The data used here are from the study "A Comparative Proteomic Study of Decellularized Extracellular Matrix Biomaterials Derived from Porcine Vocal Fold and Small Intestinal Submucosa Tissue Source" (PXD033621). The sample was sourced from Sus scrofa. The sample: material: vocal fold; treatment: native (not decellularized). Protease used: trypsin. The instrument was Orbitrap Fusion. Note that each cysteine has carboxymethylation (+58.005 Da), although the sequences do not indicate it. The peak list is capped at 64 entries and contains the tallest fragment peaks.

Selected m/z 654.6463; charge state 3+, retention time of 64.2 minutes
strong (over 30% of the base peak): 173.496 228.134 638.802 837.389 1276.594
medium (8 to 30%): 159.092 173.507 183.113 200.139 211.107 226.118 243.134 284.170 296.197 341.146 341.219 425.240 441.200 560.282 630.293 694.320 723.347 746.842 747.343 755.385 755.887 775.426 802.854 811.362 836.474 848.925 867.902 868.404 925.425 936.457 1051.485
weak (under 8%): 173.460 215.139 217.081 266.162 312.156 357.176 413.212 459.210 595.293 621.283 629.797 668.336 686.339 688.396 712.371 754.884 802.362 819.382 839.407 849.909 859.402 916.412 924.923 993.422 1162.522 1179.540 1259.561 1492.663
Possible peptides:
* INLESEPQDVNYFEHK: confident
PTMs: none
Calculated mass: 1960.9167 Da
Precursor mass error: +0.2 ppm
Share of listed intensity explained: 72%
Backbone bonds with an ion: 13 of 15
Assigned peaks:
200.139,a2
211.107,b2-17
215.139,internal LE-28
217.081,internal ES
226.118,internal PQ
228.134,b2
243.134,internal LE
266.162,y2-18
284.170,y2
341.146,internal PQD
341.219,b3
357.176,internal NLE
413.212,y3
459.210,internal LESE
560.282,y4
629.797,y10-18^2+
630.293,y10-17^2+
638.802,y10^2+
686.339,b6
694.320,y11-18^2+
723.347,y5
746.842,y12^2+
747.343,y12^2+ isotope
802.362,y13-18^2+
802.854,y13-17^2+
811.362,y13^2+
819.382,y6-18
837.389,y6
867.902,y14^2+
868.404,y14^2+ isotope
916.412,y15-17^2+
924.923,y15^2+
925.425,y15^2+ isotope
936.457,y7
1051.485,y8
1162.522,y9-17
1179.540,y9
1259.561,y10-17
1276.594,y10
1492.663,y12